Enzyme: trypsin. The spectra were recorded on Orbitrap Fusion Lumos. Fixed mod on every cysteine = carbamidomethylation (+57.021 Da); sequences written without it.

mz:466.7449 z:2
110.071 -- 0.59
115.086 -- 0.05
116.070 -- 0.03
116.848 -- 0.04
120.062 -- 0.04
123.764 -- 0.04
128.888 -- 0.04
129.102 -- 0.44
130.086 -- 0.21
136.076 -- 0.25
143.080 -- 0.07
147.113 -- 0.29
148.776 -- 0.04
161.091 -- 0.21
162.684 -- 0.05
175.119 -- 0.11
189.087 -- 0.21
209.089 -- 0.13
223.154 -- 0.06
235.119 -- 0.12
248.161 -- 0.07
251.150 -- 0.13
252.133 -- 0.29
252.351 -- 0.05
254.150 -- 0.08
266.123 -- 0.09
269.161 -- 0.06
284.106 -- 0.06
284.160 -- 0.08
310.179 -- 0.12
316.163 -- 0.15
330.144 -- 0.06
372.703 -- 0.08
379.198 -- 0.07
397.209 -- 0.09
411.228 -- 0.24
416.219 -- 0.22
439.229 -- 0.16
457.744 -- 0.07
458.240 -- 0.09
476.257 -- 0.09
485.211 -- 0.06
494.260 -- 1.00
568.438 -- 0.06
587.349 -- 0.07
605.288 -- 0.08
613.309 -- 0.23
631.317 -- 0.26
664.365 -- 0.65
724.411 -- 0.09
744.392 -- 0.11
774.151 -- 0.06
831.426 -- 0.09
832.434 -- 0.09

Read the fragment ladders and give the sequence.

The precursor ion (m/z 466.7449, charge 2+) has a neutral mass of 931.475 Da.

y series, C-terminal residue first, counted from water plus a proton (19.018):
y1 147.113: +128.095 = K
y2 310.179: +163.066 = Y
y3 397.209: +87.030 = S
y4 494.260: +97.051 = P
y5 631.317: +137.057 = H
y6 744.392: +113.075 = L/I
y7 831.426: +87.034 = S
Going from the last y ion to the whole peptide (MH+): 101.06 = T

Here is the b series, read from the N-terminus and starting from a proton (1.007):
b2 189.087: +188.080 = a gap that may be G + M, or S + T (this step gives no order)
b4 439.229: +250.142 = a gap that may be H + L/I (this step gives no order)

For the matched peptide, TSLHPSYK, the calculated mass is 931.476 Da. These steps cannot tell L from I.

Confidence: very strong
Peak identities:
- 110.07: immonium H
- 129.10: y1-H2O
- 130.09: y1-NH3
- 136.08: immonium Y
- 147.11: y1
- 161.09: a2
- 189.09: b2
- 223.15: internal LH-CO
- 235.12: internal HP
- 251.15: internal LH
- 284.16: b3-H2O
- 310.18: y2
- 316.16: y5++
- 372.70: y6++
- 379.20: y3-H2O
- 397.21: y3
- 416.22: y7++
- 439.23: b4
- 457.74: parent-H2O++
- 458.24: parent-NH3++
- 476.26: y4-H2O
- 485.21: internal HPSY
- 494.26: y4
- 613.31: y5-H2O
- 631.32: y5
- 744.39: y6
- 831.43: y7
- 832.43: y7 isotope